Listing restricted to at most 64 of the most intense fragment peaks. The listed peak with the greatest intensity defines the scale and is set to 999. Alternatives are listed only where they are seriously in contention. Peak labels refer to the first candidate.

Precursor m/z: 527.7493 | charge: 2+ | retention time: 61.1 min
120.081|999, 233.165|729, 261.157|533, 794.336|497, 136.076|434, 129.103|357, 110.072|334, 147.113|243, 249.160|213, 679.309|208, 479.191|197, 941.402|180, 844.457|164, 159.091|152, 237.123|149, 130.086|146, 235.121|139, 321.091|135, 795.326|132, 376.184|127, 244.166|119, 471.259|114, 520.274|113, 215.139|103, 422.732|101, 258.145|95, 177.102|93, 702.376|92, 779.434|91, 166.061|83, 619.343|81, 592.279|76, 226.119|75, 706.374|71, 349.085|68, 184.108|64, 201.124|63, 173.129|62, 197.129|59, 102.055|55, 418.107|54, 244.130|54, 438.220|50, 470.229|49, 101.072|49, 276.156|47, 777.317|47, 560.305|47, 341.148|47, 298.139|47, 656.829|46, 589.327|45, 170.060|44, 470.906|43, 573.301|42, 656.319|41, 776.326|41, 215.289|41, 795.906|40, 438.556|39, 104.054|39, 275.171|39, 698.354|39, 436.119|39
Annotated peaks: 147.113 y1 +K; 479.191 y4 +CN[Deamidated]N; 592.279 y5 +I; 941.402 y8 +FDS; 261.157 b2 +LF; 376.184 b3 +D; 679.309 b6 +SIC; 794.336 b7 +N[Deamidated]; 129.103 y1-18; 130.086 y1-17; 244.130 y2-17; 776.326 b7-18; 777.317 b7-17; 233.165 a2; 173.129 int. SI-28; 201.124 int. SI; 120.081 F immonium
Sequence: LFDSICN[Deamidated]NK
Estimated confidence: 50%
Runners-up: LFDSICNN[Deamidated]K (prob. 45%)

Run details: Source organism: Mus musculus. Experimental condition: strain: C57BL/10J; extract: SDS lysate, MED FASP LysC and trypsin digest. Enzymatic digestion was performed using trypsin. Instrument = Q Exactive HF; fragmentation = HCD.